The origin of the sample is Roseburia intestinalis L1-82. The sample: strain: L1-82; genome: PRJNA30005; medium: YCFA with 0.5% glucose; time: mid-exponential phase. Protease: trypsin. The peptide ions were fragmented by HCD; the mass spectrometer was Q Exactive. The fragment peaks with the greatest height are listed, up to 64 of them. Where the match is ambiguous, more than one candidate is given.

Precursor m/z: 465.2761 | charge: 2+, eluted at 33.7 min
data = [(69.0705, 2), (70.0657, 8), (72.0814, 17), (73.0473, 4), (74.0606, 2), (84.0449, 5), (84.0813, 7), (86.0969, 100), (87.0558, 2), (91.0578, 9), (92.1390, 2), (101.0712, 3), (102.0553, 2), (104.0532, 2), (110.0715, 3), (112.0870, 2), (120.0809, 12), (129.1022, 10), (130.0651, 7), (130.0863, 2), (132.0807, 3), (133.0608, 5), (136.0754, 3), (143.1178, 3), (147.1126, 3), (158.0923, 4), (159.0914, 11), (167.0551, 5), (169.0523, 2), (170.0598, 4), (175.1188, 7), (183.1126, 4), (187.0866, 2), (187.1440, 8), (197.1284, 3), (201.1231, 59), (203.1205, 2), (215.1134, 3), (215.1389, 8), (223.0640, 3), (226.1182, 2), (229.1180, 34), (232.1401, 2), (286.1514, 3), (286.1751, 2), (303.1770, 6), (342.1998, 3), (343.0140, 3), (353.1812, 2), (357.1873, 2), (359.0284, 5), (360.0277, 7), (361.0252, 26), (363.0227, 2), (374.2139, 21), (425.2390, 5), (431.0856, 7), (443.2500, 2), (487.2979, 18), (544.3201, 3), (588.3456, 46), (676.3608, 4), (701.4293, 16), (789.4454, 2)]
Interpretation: DLITIAAGR
Match confidence: 99%
Modifications: none; Chemical formula: C40H72N12O13; Calculated monoisotopic mass: 928.5342 Da; Explained intensity: 63%; Bond coverage: 7 of 8; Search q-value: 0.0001; Protein: Lipopolysaccharide export system ATP-binding protein LptB (lptB_1, C7GG34); Taxon: Roseburia intestinalis; Neutral mass: 928.538 Da
Peak assignments:
- imm(T), 74.0606
- imm(L/I), 86.0969
- imm(R-NH3), 112.0870
- y1-NH3, 158.0923
- y1, 175.1188
- int(IT-CO), 187.1440
- int(IT-H2O), 197.1284
- a2, 201.1231
- y2-NH3, 215.1134
- int(IT), 215.1389
- b2, 229.1180
- y2, 232.1401
- y3-NH3, 286.1514
- int(TIA), 286.1751
- y3, 303.1770
- b3, 342.1998
- y4-NH3, 357.1873
- y4, 374.2139
- b4-H2O, 425.2390
- b4, 443.2500
- y5, 487.2979
- y6, 588.3456
- y7, 701.4293